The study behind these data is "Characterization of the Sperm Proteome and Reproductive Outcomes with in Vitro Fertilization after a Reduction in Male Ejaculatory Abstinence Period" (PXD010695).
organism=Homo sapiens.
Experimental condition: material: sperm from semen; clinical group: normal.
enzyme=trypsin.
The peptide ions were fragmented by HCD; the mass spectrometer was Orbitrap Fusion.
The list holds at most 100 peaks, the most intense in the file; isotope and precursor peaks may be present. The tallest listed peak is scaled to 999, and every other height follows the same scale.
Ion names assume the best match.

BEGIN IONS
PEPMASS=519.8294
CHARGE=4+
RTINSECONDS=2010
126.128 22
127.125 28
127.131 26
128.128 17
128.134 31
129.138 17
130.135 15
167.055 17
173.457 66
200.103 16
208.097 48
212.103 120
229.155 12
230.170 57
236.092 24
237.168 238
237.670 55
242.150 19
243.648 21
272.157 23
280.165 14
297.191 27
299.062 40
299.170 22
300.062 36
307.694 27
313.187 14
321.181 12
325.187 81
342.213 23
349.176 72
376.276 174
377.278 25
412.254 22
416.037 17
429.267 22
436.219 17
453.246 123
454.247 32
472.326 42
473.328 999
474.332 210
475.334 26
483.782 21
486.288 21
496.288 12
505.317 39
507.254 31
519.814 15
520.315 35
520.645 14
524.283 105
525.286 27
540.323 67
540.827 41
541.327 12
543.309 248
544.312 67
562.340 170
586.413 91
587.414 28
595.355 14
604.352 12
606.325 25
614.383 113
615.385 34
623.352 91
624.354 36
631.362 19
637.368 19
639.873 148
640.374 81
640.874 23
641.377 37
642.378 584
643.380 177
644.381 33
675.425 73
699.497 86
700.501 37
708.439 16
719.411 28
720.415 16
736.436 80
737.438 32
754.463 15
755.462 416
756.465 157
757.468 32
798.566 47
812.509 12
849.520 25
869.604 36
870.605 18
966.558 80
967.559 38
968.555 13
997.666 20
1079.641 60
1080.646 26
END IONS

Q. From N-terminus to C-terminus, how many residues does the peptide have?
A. 16 residues.

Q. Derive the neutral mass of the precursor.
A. The calculation (m/z − 1.00728) × 4 returns 2075.288 Da.

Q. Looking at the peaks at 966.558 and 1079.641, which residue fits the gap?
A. Difference 113.083, in line with leucine or isoleucine (L/I) (residue mass 113.084).

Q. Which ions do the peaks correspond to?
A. reporter ion at 126.128, reporter ion at 127.125, reporter ion at 127.131, reporter ion at 128.128, reporter ion at 128.134, reporter ion at 129.138, reporter ion at 130.135, int(QA) at 200.103, int(PN) at 212.103, intact tag at 230.170, y(2)++ at 237.168, y(2)++ isotope at 237.670, int(IQ) at 242.150, int(QAV) at 299.170, int(IQA) at 313.187, int(LPN) at 325.187, y(1) at 376.276, y(1) isotope at 377.278, int(IQAV) at 412.254, b(2) at 429.267, int(PNIQ) at 453.246, int(PNIQ) isotope at 454.247, y(2) at 473.328, y(2) isotope at 474.332, y(2) 2nd isotope at 475.334, b(3) at 486.288, int(PNIQA) at 524.283, int(PNIQA) isotope at 525.286, b(4) at 543.309, b(4) isotope at 544.312, y(3) at 586.413, y(3) isotope at 587.414, a(5) at 614.383, a(5) isotope at 615.385, int(PNIQAV) at 623.352, int(PNIQAV) isotope at 624.354, b(5) at 642.378, b(5) isotope at 643.380, b(5) 2nd isotope at 644.381, y(4) at 699.497, y(4) isotope at 700.501, b(6) at 755.462, b(6) isotope at 756.465, b(6) 2nd isotope at 757.468, y(5) at 798.566, y(6) at 869.604, y(6) isotope at 870.605, b(8) at 966.558, b(8) isotope at 967.559, b(8) 2nd isotope at 968.555, y(7) at 997.666, b(9) at 1079.641, b(9) isotope at 1080.646

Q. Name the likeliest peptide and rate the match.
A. [TMT6plex]-AQGGVLPNIQAVLLPK[TMT6plex], very high, 99%